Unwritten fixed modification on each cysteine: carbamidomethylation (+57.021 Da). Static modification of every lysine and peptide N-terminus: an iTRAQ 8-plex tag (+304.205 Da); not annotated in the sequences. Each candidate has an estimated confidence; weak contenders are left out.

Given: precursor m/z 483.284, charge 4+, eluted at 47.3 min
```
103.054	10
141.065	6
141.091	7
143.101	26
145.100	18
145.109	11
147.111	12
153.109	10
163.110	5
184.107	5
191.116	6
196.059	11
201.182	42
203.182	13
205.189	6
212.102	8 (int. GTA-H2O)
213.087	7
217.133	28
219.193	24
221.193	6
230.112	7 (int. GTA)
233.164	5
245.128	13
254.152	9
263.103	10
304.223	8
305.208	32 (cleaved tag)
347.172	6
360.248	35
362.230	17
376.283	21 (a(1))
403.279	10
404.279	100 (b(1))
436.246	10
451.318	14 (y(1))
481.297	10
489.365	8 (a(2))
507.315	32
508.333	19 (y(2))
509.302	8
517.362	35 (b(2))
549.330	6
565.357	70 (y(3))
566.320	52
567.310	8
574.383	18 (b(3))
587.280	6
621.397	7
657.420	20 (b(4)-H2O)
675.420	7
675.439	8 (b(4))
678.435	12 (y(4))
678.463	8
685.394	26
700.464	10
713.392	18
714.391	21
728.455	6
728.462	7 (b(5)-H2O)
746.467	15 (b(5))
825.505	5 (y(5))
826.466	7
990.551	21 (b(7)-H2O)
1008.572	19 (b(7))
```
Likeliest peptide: VLGTAFDPFLGGK
Confidence: 99%
Modifications: only the fixed ones
Elemental formula: C77[13C]14H144N20[15N]2O23
Theoretical neutral mass: 1929.1185 Da
Backbone bonds with an ion: 11 of 12
Organism: Mus musculus
Residues the ladder does not order: F6-D7

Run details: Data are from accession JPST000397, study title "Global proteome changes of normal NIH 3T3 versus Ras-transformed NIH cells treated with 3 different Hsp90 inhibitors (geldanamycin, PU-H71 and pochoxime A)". The sample was sourced from Mus musculus. The sample: material: cultured fibroblast cells; time: 24 h treatment; medium: DMEM with 10% fetal bovine serum; mixed in run: normal NIH-3T3 and Ras-transformed NIH-3T3 cells treated with vehicle (DMSO), geldanamycin, PU-H71 or pochoxime A. Proteins were digested with trypsin. Spectra from TripleTOF 5600.